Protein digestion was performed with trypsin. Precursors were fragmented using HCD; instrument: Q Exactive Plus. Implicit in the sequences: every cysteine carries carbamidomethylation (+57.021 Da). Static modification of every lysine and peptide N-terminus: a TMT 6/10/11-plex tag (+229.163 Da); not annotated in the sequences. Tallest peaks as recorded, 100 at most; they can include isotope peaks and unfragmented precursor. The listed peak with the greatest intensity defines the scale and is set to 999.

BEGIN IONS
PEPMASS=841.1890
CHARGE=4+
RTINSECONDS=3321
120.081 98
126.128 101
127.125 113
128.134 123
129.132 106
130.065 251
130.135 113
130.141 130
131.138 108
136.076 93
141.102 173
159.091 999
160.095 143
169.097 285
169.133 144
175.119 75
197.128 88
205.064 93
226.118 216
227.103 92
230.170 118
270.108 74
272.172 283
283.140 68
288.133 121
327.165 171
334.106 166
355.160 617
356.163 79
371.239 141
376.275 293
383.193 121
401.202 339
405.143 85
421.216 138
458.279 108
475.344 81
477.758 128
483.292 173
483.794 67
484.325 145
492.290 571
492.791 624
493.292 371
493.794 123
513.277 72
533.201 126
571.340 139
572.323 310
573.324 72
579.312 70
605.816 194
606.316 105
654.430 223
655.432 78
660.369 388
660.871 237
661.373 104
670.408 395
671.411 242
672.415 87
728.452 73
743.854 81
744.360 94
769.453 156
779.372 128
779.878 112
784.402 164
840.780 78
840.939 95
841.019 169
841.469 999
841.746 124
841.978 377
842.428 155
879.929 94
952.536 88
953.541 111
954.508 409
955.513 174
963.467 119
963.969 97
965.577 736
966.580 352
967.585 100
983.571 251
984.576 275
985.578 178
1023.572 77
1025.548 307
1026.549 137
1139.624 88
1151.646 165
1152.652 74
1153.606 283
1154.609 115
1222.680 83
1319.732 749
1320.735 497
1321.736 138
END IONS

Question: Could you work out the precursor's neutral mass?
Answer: Result 3360.727 Da; calc: (m/z − 1.00728) × 4.

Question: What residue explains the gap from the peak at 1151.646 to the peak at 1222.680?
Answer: A residue mass of 71.037, that of alanine (A), matches the observed gap of 71.034.

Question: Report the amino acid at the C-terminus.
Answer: That is arginine (R).

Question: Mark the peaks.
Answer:
| m/z | ion |
|---|---|
| 175.119 | y1+ |
| 272.172 | y2+ |
| 371.239 | y3+ |
| 484.325 | y4+ |
| 654.430 | y6+ |
| 769.453 | y7+ |
| 965.577 | y9+ |
| 483.292 | y9++ |
| 1151.646 | y11+ |
| 1222.680 | y12+ |
| 1319.732 | y13+ |
| 660.369 | y13++ |
| 458.279 | b2+ |
| 572.323 | b3+ |
| 784.402 | b5+ |
| 954.508 | b7+ |
| 1025.548 | b8+ |
| 1153.606 | b9+ |
| 226.118 | internal PAG |
| 270.108 | internal PDG |
| 334.106 | internal GM(+15.99)E |
| 355.160 | internal PAGE |
| 383.193 | internal PDGL |
| 401.202 | internal EAVT |
| 405.143 | internal GM(+15.99)EA |
| 159.091 | Imm-W |
| 230.170 | tag ion |
| 126.128 | reporter |
| 127.125 | reporter |
| 128.134 | reporter |
| 129.132 | reporter |
| 130.135 | reporter |
| 130.141 | reporter |
| 131.138 | reporter |
| 160.095 | Imm-W 13C |
| 356.163 | internal PAGE 13C |
| 483.794 | y9++ 13C |
| 573.324 | b3+ 13C |
| 655.432 | y6+ 13C |
| 660.871 | y13++ 13C |
| 661.373 | y13++ 13C2 |
| 955.513 | b7+ 13C |
| 966.580 | y9+ 13C |
| 967.585 | y9+ 13C2 |
| 1026.549 | b8+ 13C |
| 1152.652 | y11+ 13C |
| 1154.609 | b9+ 13C |
| 1320.735 | y13+ 13C |
| 1321.736 | y13+ 13C2 |

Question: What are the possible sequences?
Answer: IDNPDGLAQGM(+15.99)EAVTWVPAGEPVDAVLVPR
Match confidence: 0.99